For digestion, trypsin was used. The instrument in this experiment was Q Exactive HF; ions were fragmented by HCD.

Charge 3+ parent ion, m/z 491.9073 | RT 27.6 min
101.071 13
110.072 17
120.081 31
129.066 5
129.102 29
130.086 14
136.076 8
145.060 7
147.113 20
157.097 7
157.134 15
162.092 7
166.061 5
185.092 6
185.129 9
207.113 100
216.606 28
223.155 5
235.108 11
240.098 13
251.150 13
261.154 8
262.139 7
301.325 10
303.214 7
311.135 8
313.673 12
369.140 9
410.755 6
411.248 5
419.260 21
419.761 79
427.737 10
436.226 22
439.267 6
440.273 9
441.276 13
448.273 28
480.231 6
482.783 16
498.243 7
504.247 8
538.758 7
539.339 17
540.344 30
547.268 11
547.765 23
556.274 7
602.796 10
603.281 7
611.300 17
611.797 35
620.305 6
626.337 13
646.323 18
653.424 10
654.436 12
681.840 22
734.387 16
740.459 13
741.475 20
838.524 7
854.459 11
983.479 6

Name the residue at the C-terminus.
Residue: lysine (K).

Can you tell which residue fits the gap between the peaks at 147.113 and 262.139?
The residue matching the gap of 115.026 is aspartate (D), residue mass 115.027.

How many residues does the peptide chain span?
Number of residues: 12.

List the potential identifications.
SFQQELDARHDK
Confidence: firm

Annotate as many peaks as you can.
{"imm. Q": 101.071, "imm. H": 110.072, "imm. F": 120.081, "y1-H2O": 129.102, "y1-NH3": 130.086, "y1": 147.113, "a2": 207.113, "b2": 235.108, "y2": 262.139, "y5^2": 313.673, "internal DARH": 480.231, "y9-H2O^2": 547.268, "y9-NH3^2": 547.765, "y9^2": 556.274, "y10-H2O^2": 611.300, "y10-NH3^2": 611.797, "y10^2": 620.305, "y5": 626.337, "y7": 854.459, "y8": 983.479}